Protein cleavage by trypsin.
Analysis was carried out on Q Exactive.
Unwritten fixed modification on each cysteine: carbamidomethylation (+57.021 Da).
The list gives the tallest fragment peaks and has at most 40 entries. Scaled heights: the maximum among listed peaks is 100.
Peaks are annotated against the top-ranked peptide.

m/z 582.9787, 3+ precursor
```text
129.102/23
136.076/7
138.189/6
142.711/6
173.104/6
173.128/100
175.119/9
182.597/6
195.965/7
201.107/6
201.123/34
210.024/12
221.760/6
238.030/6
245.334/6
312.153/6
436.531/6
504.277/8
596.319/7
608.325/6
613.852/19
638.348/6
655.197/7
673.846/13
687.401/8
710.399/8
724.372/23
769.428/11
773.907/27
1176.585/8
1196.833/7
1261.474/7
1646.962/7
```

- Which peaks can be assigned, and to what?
  a2 at 173.128; y1 at 175.119; b2 at 201.123; y4 at 504.277; y11^2 at 673.846; y12^2 at 724.372; y6 at 769.428; y13^2 at 773.907; y9 at 1176.585

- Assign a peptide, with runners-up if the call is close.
  TVVTGIEMFHKSLER
Match confidence: very high

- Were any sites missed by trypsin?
  1, on the C-terminal side of K11.

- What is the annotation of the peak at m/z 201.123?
  The peak at m/z 201.123 belongs to b2, i.e. the first 2 residues (TV), charge 1+.

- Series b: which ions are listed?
  b2.

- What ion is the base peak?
  The peak at m/z 173.128 is a2: the first 2 residues (TV), charge 1+, minus CO.